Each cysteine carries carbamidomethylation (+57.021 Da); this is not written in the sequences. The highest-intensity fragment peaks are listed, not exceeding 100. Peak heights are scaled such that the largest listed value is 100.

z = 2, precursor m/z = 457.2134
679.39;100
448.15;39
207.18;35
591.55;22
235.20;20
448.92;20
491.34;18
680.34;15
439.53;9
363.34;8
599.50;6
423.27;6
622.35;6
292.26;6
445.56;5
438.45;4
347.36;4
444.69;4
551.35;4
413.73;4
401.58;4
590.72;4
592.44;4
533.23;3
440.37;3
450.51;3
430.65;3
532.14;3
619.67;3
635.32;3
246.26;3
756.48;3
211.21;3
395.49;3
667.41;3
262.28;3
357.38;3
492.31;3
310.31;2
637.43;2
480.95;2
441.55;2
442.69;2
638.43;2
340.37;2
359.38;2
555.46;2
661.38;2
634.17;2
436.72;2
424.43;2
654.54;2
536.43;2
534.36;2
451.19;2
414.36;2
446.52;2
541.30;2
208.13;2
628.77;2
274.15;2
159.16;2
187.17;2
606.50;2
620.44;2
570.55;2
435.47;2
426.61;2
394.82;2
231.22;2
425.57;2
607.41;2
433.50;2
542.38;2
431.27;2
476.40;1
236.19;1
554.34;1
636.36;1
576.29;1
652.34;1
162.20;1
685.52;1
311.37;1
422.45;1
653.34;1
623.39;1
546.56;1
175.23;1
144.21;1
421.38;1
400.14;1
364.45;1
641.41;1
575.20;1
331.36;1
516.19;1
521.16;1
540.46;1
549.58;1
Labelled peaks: 262.28 y2 +SR, 363.34 y3 +T, 491.34 y4 +Q, 622.35 y5 +M, 679.39 y6 +G, 235.20 b2 +SF, 292.26 b3 +G, 423.27 b4 +M, 551.35 b5 +Q, 661.38 y6-18, 533.23 b5-18, 635.32 b6-17, 207.18 a2, 448.15 parent-18^2, 364.45 y3+i, 424.43 b4+i, 492.31 y4+i, 623.39 y5+i, 636.36 b6-17+i, 680.34 y6+i
Candidates:
  SFGMQTSR (very strong)
Modified residues: none; Monoisotopic mass: 912.4124 Da; Error: -0.1 ppm; Intensity explained: 56%; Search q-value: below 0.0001; Stretches of unproven order: S1-F2, S7-R8

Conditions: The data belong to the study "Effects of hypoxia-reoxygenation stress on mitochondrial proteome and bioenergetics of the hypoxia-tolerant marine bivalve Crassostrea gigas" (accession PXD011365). The sample was taken from Magallana gigas. Recorded for this sample: material: gill mitochondria; extract: phosphoprotein-enriched mitochondrial proteins. For digestion, trypsin was used. Low-resolution MS/MS; allow 0.5 m/z on fragment masses.